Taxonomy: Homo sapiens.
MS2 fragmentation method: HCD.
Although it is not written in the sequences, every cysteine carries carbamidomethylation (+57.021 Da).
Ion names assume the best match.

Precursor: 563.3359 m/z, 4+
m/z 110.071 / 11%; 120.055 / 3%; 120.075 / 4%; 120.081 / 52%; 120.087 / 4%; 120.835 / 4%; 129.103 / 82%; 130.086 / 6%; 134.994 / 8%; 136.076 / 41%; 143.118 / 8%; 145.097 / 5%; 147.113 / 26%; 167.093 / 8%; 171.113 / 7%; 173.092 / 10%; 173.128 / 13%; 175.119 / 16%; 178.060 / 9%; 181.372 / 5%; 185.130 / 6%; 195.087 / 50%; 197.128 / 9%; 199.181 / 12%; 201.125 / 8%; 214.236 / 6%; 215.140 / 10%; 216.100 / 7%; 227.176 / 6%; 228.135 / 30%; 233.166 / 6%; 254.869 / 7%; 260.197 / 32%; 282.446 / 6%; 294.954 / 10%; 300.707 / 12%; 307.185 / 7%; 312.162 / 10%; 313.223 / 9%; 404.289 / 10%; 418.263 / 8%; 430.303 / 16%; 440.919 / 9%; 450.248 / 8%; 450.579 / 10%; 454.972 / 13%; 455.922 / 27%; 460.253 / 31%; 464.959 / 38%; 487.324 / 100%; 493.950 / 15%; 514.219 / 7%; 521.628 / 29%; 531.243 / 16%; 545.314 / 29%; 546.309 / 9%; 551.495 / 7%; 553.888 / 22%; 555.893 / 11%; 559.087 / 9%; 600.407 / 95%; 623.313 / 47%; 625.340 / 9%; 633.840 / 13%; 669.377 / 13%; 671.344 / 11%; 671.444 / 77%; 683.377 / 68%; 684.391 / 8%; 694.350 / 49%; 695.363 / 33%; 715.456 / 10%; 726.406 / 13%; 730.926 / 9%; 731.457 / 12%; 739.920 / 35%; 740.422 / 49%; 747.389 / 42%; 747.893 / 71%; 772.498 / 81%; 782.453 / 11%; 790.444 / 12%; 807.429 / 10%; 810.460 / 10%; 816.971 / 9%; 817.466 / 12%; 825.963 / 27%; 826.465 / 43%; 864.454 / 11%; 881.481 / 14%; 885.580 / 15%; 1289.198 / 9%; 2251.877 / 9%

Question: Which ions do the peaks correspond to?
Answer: y1 +K (147.113), y2 +L (260.197), y4 +GI (430.303), y5 +G (487.324), y6 +L (600.407), y6++ (300.707), y7 +A (671.444), y8 +T (772.498), y9 +L (885.580), b5 (531.243), b12++ (633.840), b13++ +V (683.377), b13+++ (455.922), b14++ +L (739.920), b15++ +T (790.444), b16++ +A (825.963), y1-H2O (129.103), y1-NH3 (130.086), b5-NH3 (514.219), int(LGG) (228.135), immonium H (110.071), b14++ isotope (740.422), b16++ isotope (826.465)

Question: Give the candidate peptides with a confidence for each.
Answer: KASEDLKKHGATVLTALGGILK - 99%

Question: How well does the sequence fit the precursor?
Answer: The computed m/z is 563.3350; the error is therefore +1.7 ppm.

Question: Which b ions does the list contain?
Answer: b5, b12, b13, b14, b15 and b16.

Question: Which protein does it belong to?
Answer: Myoglobin (MB, P02144), residues 57 to 78.

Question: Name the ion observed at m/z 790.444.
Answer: The ion b15++ gives the peak at m/z 790.444; it corresponds to the first 15 residues (KASEDLKKHGATVLT), charge 2+.